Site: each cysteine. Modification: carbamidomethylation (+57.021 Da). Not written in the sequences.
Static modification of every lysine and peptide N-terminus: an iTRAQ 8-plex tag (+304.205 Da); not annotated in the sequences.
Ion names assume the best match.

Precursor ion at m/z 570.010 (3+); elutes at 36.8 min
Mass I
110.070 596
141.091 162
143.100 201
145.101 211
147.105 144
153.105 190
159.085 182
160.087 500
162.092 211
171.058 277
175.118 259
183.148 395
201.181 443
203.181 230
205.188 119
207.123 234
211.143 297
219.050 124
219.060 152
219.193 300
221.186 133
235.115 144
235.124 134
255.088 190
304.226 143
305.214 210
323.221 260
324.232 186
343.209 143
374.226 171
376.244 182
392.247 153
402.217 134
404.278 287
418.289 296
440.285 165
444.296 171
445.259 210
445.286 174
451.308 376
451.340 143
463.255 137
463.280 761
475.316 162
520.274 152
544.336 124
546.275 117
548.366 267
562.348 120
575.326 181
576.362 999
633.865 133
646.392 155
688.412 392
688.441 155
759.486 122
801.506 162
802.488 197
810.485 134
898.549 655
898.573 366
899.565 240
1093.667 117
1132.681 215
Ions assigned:
ion	m/z
Imm-H	110.070
y1	175.118
cleaved tag	305.214
b1	392.247
y4	444.296
b6-H2O++	445.259
b2	463.280
a3	548.366
y5	575.326
b3	576.362
y6	688.412
y7	801.506
b5	810.485
y8	898.549
y10	1132.681
Candidate: SAIPHPLIMGVIR (high, 99%)
Modifications: only the fixed ones
Molecular formula: C71[13C]7H134N21[15N]O18S
Calculated monoisotopic mass: 1707.0172 Da
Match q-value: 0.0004
Source protein: COP9 signalosome complex subunit 2 (Cops2, P61202)
Protein's organism: Mus musculus
Observed mass: 1707.008 Da
Stretches of unproven order: P4-H5, G10-I12

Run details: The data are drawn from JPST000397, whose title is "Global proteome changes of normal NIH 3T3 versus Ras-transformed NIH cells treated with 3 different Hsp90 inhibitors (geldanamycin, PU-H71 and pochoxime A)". Organism(s): Mus musculus. Proteolysis: trypsin. Acquired on TripleTOF 5600.